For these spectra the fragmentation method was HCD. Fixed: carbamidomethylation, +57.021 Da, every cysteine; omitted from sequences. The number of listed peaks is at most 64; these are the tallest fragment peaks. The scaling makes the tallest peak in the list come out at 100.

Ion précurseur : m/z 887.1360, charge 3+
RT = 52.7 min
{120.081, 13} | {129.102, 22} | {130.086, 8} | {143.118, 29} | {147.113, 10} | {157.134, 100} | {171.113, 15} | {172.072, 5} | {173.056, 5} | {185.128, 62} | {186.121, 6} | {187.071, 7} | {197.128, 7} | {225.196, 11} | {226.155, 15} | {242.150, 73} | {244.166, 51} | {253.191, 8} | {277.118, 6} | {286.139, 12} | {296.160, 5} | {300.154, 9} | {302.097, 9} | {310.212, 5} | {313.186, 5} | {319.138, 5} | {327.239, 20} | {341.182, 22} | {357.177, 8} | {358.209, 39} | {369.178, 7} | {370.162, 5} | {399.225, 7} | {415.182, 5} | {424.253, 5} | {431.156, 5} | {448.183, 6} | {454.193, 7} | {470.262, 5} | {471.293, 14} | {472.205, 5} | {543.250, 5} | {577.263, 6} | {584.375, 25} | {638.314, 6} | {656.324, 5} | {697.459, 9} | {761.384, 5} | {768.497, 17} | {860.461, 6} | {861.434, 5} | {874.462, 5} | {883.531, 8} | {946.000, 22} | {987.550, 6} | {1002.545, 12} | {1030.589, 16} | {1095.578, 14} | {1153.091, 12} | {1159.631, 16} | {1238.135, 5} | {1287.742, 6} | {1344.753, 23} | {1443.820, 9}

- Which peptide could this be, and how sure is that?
    ALGLDGEIGNFEVGKEFDAILINPK, probability 99%

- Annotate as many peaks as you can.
  157.134 a_2, 242.150 b_3, 185.128 b_2, 244.166 y_2, 358.209 y_3, 143.118 internal LG-CO, 584.375 y_5, 1344.753 y_12, 946.000 y_17^2+, 341.182 y_3-NH3, 129.102 y_1-H2O, 768.497 y_7, 1159.631 y_10, 1030.589 y_9, 171.113 internal LG, 226.155 y_2-H2O, 471.293 y_4, 1095.578 y_20^2+, 120.081 Imm-F, 286.139 internal GLD, 1153.091 y_21^2+, 1002.545 y_18^2+, 147.113 y_1, 302.097 internal DGE, 1443.820 y_13, 697.459 y_6, 300.154 internal GEI, 130.086 y_1-NH3, 883.531 y_8, 357.177 internal GEIG, 187.071 internal GE, 399.225 internal LGLD, 1287.742 y_11, 638.314 b_7-H2O, 448.183 internal GNFE, 277.118 internal FE, 860.461 y_15^2+, 1238.135 y_23^2+, 319.138 internal GNF, 470.262 b_5, 415.182 internal LDGE, 656.324 b_7, 172.072 internal GN, 173.056 internal DG